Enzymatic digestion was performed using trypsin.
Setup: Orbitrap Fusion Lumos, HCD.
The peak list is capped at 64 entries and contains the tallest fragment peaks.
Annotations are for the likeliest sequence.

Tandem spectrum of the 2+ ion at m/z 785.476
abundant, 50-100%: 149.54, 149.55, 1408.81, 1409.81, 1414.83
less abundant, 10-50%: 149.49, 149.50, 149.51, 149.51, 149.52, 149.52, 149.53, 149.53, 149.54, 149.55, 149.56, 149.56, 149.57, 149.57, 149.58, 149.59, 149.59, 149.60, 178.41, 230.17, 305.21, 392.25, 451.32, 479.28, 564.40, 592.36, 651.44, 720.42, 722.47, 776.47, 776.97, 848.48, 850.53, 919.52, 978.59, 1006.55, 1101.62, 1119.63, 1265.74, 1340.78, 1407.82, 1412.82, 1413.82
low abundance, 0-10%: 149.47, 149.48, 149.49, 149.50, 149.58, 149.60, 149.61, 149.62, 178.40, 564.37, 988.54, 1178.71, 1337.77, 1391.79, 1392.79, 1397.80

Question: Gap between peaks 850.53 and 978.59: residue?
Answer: The distance between the peaks is 128.06, which fits the residue mass of glutamine (Q), 128.06.

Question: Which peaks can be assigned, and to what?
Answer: 451.32 [y1]; 564.40 [y2]; 651.44 [y3]; 722.47 [y4]; 850.53 [y5]; 978.59 [y6]; 1178.71 [y8]; 392.25 [b1]; 479.28 [b2]; 592.36 [b3]; 720.42 [b4]; 848.48 [b5]; 919.52 [b6]; 1006.55 [b7]; 1119.63 [b8]; 988.54 [b7-H2O]; 1101.62 [b8-H2O]; 564.37 [a3]; 776.47 [prec-H2O²⁺]; 776.97 [prec-NH3²⁺]; 305.21 [tag ion]

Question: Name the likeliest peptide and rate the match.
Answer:
* [+304.2071]-SSLQQASLK[+304.2071] | 99%

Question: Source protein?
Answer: Stress-70 protein, mitochondrial (HSPA9, P38646), residues 638 to 646.